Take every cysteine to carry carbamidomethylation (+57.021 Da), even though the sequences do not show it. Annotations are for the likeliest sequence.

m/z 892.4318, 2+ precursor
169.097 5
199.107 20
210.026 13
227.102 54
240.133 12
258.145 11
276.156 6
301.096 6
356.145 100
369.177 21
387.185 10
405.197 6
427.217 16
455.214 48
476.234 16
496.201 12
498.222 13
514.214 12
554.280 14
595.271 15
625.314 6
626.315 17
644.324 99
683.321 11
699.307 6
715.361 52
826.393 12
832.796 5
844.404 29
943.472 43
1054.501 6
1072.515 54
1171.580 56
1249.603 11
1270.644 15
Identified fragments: 356.145 (int. PEE), 644.324 (y6), 1171.580 (y11), 1072.515 (y10), 227.102 (int. PE), 715.361 (y7), 455.214 (int. PEEV), 943.472 (y9), 844.404 (y8), 369.177 (int. EAPA), 199.107 (int. PE-CO), 626.315 (y6-H2O), 476.234 (y4), 1270.644 (y12), 595.271 (b6-H2O), 554.280 (int. PEEVV), 498.222 (int. PAAEE), 826.393 (y8-H2O), 514.214 (b5), 240.133 (int. APA), 496.201 (b5-H2O), 683.321 (int. PEEVVE), 258.145 (y2-H2O), 387.185 (y3-H2O), 276.156 (y2), 405.197 (y3), 1054.501 (y10-H2O), 169.097 (int. AP)
Proposed peptide: SAPEEVVEVEAPAAEEK (prob. 0.99)
Theoretical neutral mass: 1782.8523 Da
Precursor mass error: -1.8 ppm
Intensity explained: 92%
Cleavages seen: 10 of 16
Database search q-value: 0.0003
Neutral mass: 1782.849 Da
Residues the ladder does not order: S1-E5, P12-A13, E16-K17

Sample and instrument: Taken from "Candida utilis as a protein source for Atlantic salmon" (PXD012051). The sample under study is from Salmo salar. Experimental condition: material: blood plasma. The protease here was trypsin. Run on Q Exactive.